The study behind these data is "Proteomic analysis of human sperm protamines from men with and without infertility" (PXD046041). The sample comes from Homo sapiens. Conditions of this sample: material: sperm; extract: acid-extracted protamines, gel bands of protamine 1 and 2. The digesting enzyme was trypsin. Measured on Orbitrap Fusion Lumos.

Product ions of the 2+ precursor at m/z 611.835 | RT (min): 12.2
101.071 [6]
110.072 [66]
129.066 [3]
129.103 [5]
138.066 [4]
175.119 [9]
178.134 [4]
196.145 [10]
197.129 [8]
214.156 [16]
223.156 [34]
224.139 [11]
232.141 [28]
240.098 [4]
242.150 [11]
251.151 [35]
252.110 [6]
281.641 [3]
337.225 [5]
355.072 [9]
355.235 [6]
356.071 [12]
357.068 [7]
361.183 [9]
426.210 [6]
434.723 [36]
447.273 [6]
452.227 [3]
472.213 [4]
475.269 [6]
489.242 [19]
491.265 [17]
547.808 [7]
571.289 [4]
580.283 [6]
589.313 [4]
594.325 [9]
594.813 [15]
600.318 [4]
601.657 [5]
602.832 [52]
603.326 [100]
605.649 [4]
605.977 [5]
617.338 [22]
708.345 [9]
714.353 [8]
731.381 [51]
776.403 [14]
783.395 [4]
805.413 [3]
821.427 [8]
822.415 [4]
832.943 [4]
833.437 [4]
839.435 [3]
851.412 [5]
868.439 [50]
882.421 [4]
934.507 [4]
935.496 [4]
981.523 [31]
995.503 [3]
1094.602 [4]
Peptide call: QLLHNKQEGR
Confidence: confident, 99%
Elemental formula: C51H87N19O16
Calculated monoisotopic mass: 1221.6578 Da
Share of listed intensity explained: 77%
Protein: Semenogelin-1 (SEMG1, P04279)
Position in protein: 105-114
Taxon: Homo sapiens
Peptide ends: one end was not made by the enzyme
Stretches of unproven order: none
Assignments: 175.12 = y1, 232.14 = y2, 361.18 = y3, 489.24 = y4, 617.34 = y5, 731.38 = y6, 868.44 = y7, 434.72 = y7^2, 981.52 = y8, 491.27 = y8^2, 1094.60 = y9, 547.81 = y9^2, 242.15 = b2, 355.24 = b3, 472.21 = y4-17, 714.35 = y6-17, 851.41 = y7-17, 426.21 = y7-17^2, 224.14 = b2-18, 337.23 = b3-18, 475.27 = b4-17, 589.31 = b5-17, 101.07 = a1, 214.16 = a2, 602.83 = precursor-18^2, 603.33 = precursor-17^2, 223.16 = internal LH-28, 251.15 = internal LH, 252.11 = internal HN, 110.07 = immonium H